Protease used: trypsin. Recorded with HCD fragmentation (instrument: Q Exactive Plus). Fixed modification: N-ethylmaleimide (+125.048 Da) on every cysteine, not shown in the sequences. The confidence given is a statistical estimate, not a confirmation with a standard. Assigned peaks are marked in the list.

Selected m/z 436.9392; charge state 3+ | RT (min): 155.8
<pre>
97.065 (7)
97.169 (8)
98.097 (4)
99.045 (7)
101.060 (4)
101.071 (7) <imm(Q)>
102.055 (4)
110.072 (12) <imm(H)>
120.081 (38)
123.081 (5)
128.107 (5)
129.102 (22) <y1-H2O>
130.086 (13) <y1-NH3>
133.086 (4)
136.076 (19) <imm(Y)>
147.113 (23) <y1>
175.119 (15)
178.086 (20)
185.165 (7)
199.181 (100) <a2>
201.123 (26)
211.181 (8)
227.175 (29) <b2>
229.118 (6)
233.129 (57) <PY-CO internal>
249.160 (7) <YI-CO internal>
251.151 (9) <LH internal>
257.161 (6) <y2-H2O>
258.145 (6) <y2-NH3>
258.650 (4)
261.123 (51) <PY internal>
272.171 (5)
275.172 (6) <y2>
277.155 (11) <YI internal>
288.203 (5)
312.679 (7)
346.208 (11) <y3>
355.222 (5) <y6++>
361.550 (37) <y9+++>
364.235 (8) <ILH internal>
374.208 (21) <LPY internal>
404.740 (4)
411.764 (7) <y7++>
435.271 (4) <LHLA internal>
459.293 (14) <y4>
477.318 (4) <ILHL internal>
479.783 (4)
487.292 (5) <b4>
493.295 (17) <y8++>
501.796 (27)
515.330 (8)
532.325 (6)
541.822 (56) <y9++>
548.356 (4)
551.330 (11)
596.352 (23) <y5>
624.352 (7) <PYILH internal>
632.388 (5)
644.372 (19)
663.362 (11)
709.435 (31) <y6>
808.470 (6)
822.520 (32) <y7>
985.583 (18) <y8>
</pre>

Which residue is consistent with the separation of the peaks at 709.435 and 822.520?
Observed difference: 113.085. Matching residue: leucine or isoleucine (L/I). Residue mass: 113.084.

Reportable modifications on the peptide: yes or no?
No, nothing to report.

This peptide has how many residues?
11 residues.

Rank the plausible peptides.
ILPYILHLAQK
How sure: 0.99